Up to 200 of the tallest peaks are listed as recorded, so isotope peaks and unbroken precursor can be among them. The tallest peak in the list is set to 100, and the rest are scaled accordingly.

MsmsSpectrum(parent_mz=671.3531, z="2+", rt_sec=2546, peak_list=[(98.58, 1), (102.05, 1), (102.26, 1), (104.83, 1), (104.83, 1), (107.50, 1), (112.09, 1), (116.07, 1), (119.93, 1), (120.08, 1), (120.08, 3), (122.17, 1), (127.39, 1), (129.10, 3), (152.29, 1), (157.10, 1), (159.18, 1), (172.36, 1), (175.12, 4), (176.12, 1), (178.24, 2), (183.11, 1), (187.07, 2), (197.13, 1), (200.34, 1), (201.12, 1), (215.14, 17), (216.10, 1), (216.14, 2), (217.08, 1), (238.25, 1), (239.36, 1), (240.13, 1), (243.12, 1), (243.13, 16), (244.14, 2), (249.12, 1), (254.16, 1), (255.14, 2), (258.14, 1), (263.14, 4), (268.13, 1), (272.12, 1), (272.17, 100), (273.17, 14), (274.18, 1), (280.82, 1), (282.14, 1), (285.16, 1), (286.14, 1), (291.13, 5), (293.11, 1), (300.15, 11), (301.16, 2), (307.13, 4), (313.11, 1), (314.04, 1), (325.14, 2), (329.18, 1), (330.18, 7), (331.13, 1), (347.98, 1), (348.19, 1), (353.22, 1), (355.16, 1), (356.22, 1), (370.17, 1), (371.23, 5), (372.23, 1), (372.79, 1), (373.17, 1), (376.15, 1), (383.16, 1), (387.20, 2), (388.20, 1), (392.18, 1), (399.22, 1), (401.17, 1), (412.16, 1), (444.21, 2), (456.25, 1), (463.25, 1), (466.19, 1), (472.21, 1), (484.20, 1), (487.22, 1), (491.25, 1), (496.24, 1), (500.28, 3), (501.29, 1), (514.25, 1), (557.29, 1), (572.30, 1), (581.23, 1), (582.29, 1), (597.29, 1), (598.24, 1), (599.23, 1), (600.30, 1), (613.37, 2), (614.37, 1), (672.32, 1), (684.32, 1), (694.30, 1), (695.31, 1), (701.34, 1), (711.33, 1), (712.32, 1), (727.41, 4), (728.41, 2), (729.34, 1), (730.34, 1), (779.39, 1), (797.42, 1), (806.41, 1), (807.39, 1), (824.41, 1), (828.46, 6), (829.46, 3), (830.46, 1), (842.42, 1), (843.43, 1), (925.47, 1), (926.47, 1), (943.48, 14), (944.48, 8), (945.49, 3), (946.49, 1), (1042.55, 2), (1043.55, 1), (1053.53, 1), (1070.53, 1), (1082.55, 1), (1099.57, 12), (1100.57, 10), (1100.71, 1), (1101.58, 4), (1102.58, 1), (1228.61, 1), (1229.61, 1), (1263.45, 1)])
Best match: LEGVDTNILDPR
How sure: 0.99
Error: -1.5 ppm; Explained intensity: 82%; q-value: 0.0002; Protein's organism: Prevotella intermedia; Order not fixed by the main ion series: none
Identified fragments: 272.17 = y2+, 215.14 = a2+, 243.13 = b2+, 943.48 = y8+, 273.17 = y2+ isotope, 1099.57 = y10+, 300.15 = b3+, 1100.57 = y10+ isotope, 944.48 = y8+ isotope, 828.46 = y7+, 371.23 = a4+, 175.12 = y1+, 727.41 = y6+, 1101.58 = y10+ 2nd isotope, 829.46 = y7+ isotope, 500.28 = y4+, 129.10 = int(GV-CO), 945.49 = y8+ 2nd isotope, 244.14 = b2+ isotope, 728.41 = y6+ isotope, 387.20 = y3+, 255.14 = y2-NH3+, 216.14 = a2+ isotope, 301.16 = b3+ isotope, 1042.55 = y9+, 187.07 = int(EG), 444.21 = int(DTNI), 613.37 = y5+, 842.42 = b8+, 274.18 = y2+ 2nd isotope, 711.33 = b7-H2O+, 830.46 = y7+ 2nd isotope, 1228.61 = y11+, 399.22 = b4+, 514.25 = b5+, 372.23 = a4+ isotope, 501.29 = y4+ isotope, 1102.58 = y10+ 3rd isotope, 712.32 = b7-NH3+, 597.29 = b6-H2O+, 331.13 = int(DTN), 272.12 = int(GVD), 157.10 = int(GV), 729.34 = b7+, 401.17 = int(EGVD), 102.05 = imm(E), 1229.61 = y11+ isotope, 614.37 = y5+ isotope, 1043.55 = y9+ isotope, 286.14 = int(EGV), 1070.53 = b10+, 254.16 = y2-H2O+, 216.10 = int(TN), 843.43 = b8+ isotope, 1082.55 = y10-NH3+, 268.13 = int(EGV-H2O), 329.18 = int(TNI), 388.20 = y3+ isotope, 282.14 = b3-H2O+, 373.17 = int(GVDT), 217.08 = int(DT), 824.41 = b8-H2O+, 946.49 = y8+ 3rd isotope, 925.47 = y8-H2O+, 370.17 = y3-NH3+, 496.24 = b5-H2O+, 730.34 = b7+ isotope, 701.34 = a7+, 313.11 = int(DTN-H2O), 176.12 = y1+ isotope, 112.09 = imm(R-NH3)

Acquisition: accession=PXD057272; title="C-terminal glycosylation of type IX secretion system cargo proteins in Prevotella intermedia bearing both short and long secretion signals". Material from Prevotella intermedia ATCC 25611 = DSM 20706 was analysed. Sample conditions: strain: ATCC 25611; medium: brain-heart infusion and tryptic soy broth with hemin, vitamin K and cysteine; time: 24 h growth. The protease used was trypsin. For these measurements the instrument was Orbitrap Fusion Lumos and fragmentation was done by HCD.